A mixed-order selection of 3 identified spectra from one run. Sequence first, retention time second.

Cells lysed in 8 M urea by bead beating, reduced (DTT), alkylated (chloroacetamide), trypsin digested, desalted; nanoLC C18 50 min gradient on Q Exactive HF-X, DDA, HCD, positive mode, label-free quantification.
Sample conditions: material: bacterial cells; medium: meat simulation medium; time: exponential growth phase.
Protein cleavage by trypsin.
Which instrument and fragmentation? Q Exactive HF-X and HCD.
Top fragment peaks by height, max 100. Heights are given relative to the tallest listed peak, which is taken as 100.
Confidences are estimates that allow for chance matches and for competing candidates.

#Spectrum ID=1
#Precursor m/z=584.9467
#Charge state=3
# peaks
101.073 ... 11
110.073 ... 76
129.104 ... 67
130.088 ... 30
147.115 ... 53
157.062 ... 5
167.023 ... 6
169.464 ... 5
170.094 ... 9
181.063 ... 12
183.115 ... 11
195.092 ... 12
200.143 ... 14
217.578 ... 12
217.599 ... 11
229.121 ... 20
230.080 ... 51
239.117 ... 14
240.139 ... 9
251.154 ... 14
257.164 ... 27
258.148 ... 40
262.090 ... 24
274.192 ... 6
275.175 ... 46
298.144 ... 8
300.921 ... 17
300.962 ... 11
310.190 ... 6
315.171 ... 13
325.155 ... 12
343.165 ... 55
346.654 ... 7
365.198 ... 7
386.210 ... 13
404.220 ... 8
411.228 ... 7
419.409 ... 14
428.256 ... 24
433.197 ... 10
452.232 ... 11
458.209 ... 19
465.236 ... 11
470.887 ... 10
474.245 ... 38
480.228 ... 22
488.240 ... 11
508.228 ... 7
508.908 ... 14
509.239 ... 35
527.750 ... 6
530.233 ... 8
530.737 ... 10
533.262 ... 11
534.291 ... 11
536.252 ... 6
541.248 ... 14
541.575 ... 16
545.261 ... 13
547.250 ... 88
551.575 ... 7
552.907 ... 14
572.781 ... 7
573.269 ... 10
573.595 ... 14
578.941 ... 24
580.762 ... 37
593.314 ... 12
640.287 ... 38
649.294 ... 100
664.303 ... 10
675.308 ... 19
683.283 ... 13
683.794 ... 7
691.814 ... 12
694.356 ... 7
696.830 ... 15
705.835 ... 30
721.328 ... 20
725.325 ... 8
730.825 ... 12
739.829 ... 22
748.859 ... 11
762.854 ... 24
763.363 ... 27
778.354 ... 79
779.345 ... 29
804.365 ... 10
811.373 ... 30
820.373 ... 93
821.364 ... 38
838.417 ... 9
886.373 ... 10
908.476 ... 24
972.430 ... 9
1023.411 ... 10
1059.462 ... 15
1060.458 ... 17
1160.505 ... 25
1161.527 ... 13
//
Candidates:
* LN[+0.9840]NIHTSGHGGMEEQK (prob. 99%)
Explained peaks: immonium Q = 101.073 | immonium H = 110.073 | y1-H2O = 129.104 | y1-NH3 = 130.088 | y1 = 147.115 | GH internal = 195.092 | b2 = 229.121 | N[+0.9840]N internal = 230.080 | HT internal = 239.117 | IH internal = 251.154 | y2-H2O = 257.164 | y2-NH3 = 258.148 | y2 = 275.175 | a3 = 315.171 | b3-H2O = 325.155 | b3 = 343.165 | NIH internal = 365.198 | y3-H2O = 386.210 | y3 = 404.220 | y8 2+ = 458.209 | N[+0.9840]NIH internal = 480.228 | b9 2+ = 488.240 | y14 3+ = 508.908 | y10 2+ = 530.233 | y10 2+ isotope = 530.737 | y4 = 533.262 | b11-H2O 2+ = 536.252 | b11 2+ = 545.261 | y15 3+ = 547.250 | precursor-H2O 3+ = 578.941 | y11 2+ = 580.762 | b5 = 593.314 | y12-H2O 2+ = 640.287 | y12 2+ = 649.294 | y5 = 664.303 | b13 2+ = 675.308 | b6 = 694.356 | y13-H2O 2+ = 696.830 | y13 2+ = 705.835 | y6 = 721.328 | b14-H2O 2+ = 730.825 | b14 2+ = 739.829 | y14 2+ = 762.854 | y14 2+ isotope = 763.363 | y7 = 778.354 | y15-H2O 2+ = 811.373 | y15 2+ = 820.373 | b8 = 838.417 | y9 = 972.430 | y10 = 1059.462 | y10 isotope = 1060.458 | y11 = 1160.505
Retention time: 25.0 min

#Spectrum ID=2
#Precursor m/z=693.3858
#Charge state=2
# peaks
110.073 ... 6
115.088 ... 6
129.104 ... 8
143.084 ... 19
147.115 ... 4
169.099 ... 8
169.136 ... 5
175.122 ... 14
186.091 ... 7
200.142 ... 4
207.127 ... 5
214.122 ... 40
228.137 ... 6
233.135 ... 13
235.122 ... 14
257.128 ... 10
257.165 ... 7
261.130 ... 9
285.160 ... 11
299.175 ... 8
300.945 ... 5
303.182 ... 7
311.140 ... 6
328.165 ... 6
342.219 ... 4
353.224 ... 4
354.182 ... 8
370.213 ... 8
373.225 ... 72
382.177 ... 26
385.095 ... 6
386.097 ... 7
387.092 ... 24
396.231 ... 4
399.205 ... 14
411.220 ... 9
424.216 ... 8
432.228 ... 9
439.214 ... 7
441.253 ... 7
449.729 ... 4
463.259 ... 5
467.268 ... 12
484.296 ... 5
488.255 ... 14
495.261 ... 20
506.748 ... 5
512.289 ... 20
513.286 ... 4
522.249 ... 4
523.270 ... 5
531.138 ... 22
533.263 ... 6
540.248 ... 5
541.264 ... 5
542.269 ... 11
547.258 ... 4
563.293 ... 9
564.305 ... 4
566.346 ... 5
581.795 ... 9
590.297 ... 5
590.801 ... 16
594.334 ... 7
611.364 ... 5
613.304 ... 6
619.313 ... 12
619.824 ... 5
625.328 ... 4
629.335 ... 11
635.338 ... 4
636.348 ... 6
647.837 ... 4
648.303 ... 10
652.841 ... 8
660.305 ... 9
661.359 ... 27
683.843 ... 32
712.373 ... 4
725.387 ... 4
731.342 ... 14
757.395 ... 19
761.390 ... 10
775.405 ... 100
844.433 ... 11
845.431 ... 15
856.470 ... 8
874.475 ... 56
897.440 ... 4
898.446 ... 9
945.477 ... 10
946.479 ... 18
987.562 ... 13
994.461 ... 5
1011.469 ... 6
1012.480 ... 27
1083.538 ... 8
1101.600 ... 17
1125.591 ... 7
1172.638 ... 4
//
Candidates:
* AAAAALAANADTINK (prob. 98%)
Explained peaks: a2 = 115.088 | y1-H2O = 129.104 | b2 = 143.084 | y1 = 147.115 | b3 = 214.122 | AAN internal = 257.128 | a4 = 257.165 | b4 = 285.160 | AANA internal = 328.165 | LAAN internal = 370.213 | b8 = 611.364 | y6 = 661.359 | y7-H2O = 757.395 | y7 = 775.405 | y11 = 1101.600 | b13 = 1125.591 | y12 = 1172.638
Retention time: 34.8 min

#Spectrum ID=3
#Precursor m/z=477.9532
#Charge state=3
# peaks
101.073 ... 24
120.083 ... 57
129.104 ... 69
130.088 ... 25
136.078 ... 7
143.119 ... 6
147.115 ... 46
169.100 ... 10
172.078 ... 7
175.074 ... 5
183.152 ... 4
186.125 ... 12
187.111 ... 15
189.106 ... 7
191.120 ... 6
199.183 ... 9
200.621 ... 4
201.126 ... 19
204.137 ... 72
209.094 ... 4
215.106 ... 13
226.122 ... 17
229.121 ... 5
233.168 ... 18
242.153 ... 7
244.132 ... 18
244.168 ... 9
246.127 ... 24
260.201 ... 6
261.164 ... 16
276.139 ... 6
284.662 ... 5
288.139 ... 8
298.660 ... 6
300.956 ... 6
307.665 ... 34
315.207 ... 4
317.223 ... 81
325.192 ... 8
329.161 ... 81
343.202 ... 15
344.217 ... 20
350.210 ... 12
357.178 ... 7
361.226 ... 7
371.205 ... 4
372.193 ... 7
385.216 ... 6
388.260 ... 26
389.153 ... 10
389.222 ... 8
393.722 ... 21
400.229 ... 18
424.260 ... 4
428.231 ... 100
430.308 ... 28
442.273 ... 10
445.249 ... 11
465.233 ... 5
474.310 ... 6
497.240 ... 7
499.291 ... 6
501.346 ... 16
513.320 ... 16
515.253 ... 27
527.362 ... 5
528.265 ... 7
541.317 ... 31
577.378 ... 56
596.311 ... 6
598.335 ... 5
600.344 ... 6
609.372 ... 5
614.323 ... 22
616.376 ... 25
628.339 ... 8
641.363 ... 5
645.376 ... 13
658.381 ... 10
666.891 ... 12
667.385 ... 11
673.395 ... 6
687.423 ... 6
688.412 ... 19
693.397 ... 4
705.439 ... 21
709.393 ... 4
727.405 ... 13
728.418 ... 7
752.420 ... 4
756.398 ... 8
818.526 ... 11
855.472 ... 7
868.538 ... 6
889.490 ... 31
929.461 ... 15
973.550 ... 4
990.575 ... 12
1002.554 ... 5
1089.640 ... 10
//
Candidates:
* VDKVGN[+0.9840]LQFIIGK (prob. 98%)
Explained peaks: immonium Q = 101.073 | immonium F = 120.083 | y1-H2O = 129.104 | y1-NH3 = 130.088 | y1 = 147.115 | y2-H2O = 186.125 | a2 = 187.111 | N[+0.9840]L-CO internal = 201.126 | y2 = 204.137 | b2 = 215.106 | N[+0.9840]L internal = 229.121 | FI-CO internal = 233.168 | LQ internal = 242.153 | DK internal = 244.132 | FI internal = 261.164 | QF internal = 276.139 | b6-H2O 2+ = 298.660 | b6 2+ = 307.665 | a3 = 315.207 | y3 = 317.223 | b3-H2O = 325.192 | b3 = 343.202 | VGN[+0.9840]L internal = 385.216 | LQF internal = 389.222 | b4-H2O = 424.260 | y4 = 430.308 | b4 = 442.273 | b5 = 499.291 | y5 = 577.378 | b6-H2O = 596.311 | y11 2+ = 609.372 | b6 = 614.323 | y12-NH3 2+ = 658.381 | y12 2+ = 666.891 | y6-NH3 = 688.412 | y6 = 705.439 | b7-H2O = 709.393 | b7 = 727.405 | y7 = 818.526 | b8 = 855.472 | y9-NH3 = 973.550 | y9 = 990.575 | y10 = 1089.640
Retention time: 53.4 min